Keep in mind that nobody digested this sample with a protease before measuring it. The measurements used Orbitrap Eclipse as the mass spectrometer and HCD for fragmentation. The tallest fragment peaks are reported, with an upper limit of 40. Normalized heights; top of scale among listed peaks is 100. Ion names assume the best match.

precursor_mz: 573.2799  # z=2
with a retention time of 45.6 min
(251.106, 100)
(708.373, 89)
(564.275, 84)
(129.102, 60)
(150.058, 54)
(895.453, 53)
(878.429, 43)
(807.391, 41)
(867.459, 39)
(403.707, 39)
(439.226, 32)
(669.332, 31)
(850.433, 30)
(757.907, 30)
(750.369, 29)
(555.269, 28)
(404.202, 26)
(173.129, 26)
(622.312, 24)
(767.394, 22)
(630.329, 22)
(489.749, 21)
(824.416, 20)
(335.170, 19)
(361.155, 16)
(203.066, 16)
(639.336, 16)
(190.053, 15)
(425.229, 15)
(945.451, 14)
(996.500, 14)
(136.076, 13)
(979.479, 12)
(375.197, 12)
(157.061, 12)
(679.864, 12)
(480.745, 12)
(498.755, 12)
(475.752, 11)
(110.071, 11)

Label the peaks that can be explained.
y2 (251.106), parent-H2O++ (564.275), y1 (150.058), b8 (895.453), b8-NH3 (878.429), b7-NH3 (807.391), a8 (867.459), b7-H2O++ (403.707), b8-H2O++ (439.226), b6-NH3 (750.369), b7-NH3++ (404.202), b5-NH3 (622.312), b6 (767.394), b9-H2O++ (489.749), b7 (824.416), y4-H2O (361.155), b5 (639.336), b9 (996.500), b9-NH3 (979.479), b6-H2O++ (375.197), b9++ (498.755)

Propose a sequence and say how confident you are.
* QPRWAQGATM (confidence 0.99)

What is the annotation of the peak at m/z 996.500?
mz=996.500; ion=b9; description=the first 9 residues (QPRWAQGAT), charge 1+

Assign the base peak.
At m/z 251.106: y2, corresponding to the last 2 residues (TM), charge 1+.